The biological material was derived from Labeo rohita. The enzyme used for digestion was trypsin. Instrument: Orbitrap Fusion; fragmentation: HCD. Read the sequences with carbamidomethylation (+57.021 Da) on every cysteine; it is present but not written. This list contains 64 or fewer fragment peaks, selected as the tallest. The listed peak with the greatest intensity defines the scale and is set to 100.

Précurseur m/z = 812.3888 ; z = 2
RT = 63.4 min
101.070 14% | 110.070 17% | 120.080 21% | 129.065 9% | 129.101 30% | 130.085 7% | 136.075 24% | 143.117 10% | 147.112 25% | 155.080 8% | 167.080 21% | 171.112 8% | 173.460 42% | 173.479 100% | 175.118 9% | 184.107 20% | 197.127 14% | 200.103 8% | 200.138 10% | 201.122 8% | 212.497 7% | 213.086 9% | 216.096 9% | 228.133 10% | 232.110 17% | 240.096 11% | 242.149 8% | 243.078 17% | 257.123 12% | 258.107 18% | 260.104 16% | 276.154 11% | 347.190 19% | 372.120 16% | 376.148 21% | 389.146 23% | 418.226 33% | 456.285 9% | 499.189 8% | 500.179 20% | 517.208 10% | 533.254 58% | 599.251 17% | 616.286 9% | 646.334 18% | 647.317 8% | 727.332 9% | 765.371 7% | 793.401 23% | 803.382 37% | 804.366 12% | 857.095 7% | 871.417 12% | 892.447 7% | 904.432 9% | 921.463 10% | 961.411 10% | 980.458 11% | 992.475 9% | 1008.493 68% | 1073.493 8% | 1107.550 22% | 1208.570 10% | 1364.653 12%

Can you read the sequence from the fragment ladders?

Precursor at m/z 812.3888 and 2+, hence neutral mass 1622.763 Da.

y-ion series, C-terminus onward, starting at 19.018 (water plus a proton):
y1 147.112: +128.094 = K
y2 276.154: +129.042 = E
y3 347.190: +71.036 = A
y4 418.226: +71.036 = A
y5 533.254: +115.028 = perhaps D
y6 646.334: +113.080 = L/I
y7 793.401: +147.067 = F
y8 921.463: +128.062 = Q
y9 1008.493: +87.030 = S
y10 1107.550: +99.057 = V
y12 1364.653: +257.103 = a gap that fits A + W, or C(+57.02) + P, or E + Q (order open)
Going from the last y ion to the whole peptide (MH+): 259.12 = a gap that fits C(+57.02) + V, or K + M, or M + Q (order open)

b ions, from the N-terminus, starting at a proton (1.007):
b2 260.104: +259.097 = a gap that fits C(+57.02) + V, or M + Q (order open)
b3 389.146: +129.042 = E
b4 517.208: +128.062 = Q

Partial sequence: [259.097 Da]EQVSQFL[115.028 Da]AAEK. Each L may be isoleucine.

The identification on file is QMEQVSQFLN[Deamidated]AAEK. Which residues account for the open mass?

QM weighs 259.099, for the gap of 259.097.
N[Deamidated] weighs 115.027, for the gap of 115.028.
Calculated mass 1622.761 Da; observed 1622.763 Da.

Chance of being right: 99%
Explained peaks:
101.070	a1
120.080	immonium F
129.101	y1-H2O
130.085	y1-NH3
147.112	y1
200.138	internal QV-CO
216.096	internal SQ
228.133	internal QV
232.110	a2
240.096	internal EQ-H2O
243.078	b2-NH3
258.107	internal EQ
260.104	b2
276.154	y2
347.190	y3
372.120	b3-NH3
389.146	b3
418.226	y4
499.189	b4-H2O
500.179	b4-NH3
517.208	b4
533.254	y5
599.251	b5-NH3
646.334	y6
793.401	y7
803.382	prec-H2O^2
904.432	y8-NH3
921.463	y8
961.411	b8-NH3
1008.493	y9
1073.493	b9-H2O
1107.550	y10
1364.653	y12